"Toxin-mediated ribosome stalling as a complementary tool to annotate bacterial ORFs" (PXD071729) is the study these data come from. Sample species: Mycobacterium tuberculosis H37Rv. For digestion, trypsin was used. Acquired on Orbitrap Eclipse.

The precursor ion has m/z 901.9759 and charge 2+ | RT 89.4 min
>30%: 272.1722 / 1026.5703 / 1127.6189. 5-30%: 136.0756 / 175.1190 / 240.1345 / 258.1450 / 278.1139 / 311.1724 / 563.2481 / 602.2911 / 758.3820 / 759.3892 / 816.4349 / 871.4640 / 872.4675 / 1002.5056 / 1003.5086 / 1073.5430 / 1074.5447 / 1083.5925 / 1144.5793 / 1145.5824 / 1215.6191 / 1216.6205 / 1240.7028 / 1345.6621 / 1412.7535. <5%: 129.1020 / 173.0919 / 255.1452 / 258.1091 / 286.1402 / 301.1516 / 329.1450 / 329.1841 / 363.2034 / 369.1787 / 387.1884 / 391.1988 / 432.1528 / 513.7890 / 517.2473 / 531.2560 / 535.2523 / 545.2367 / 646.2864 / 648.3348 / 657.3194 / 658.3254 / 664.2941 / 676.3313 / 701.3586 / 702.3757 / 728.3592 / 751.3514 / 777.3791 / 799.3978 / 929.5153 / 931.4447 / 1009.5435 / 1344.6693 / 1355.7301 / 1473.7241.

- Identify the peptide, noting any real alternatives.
  - GGYIGDITPLGGGATGGIAR (99%)

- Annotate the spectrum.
  y12 1026.57
y13 1127.62
y16 1412.75
y10 816.43
immonium Y 136.08
b3 278.11
y14 1240.70
b6 563.25
y1 175.12
a4 363.20
y15 1355.73
b4 391.20
y11 929.52
b6-H2O 545.24
internal-IGD 286.14
y12++ 513.79
b7-H2O 658.33
internal-GDIT 387.19
b7 676.33
b8 777.38
internal-AT 173.09
a7 648.33
y12-NH3 1009.54
a6 535.25
Another precursor seems to contribute: GVTAQEAAAMIGVASGDPR, charge 2, m/z 900.95; its peaks: b3 258.15, y2 272.17, b4 329.18, y5 531.26, y6 602.29, b7 657.32, y7 701.36, b8 728.36, y8 758.38, b9 799.40, y9 871.46, y10 1002.51, y11 1073.54, y12 1144.58, y13 1215.62